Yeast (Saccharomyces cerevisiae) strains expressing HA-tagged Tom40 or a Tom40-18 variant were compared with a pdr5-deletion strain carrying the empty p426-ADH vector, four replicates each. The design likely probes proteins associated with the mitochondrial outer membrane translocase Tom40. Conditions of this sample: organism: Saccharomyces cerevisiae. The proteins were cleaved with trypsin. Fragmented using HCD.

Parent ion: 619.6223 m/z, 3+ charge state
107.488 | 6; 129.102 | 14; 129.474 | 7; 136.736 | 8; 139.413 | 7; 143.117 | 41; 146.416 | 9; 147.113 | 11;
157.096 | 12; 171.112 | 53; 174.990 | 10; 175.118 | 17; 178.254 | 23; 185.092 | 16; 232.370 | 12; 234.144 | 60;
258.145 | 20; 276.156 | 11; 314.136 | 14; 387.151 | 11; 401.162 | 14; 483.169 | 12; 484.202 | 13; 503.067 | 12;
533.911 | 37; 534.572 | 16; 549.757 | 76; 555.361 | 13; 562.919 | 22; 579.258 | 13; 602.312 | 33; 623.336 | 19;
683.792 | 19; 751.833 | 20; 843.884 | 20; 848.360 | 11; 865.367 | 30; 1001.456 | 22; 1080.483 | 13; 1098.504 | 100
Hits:
  AVSPTDSTPPSTHTEDSK (highly likely)
Elemental formula: C76H121N21O33
Calculated monoisotopic mass: 1855.8436 Da
Mass error: +0.8 ppm
Intensity explained: 64%
Bond coverage: 8 of 17
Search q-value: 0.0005
Peak annotations: y10 at 1098.504, y10^2 at 549.757, y2 at 234.144, b2 at 171.112, a2 at 143.117, y15^3 at 533.911, y16^3 at 562.919, y9 at 1001.456, y16^2 at 843.884, y14^2 at 751.833, b3 at 258.145, int(SP) at 185.092, int(PTD) at 314.136, y1-H2O at 129.102, y5 at 579.258, y10-H2O at 1080.483, int(SP-CO) at 157.096, y1 at 147.113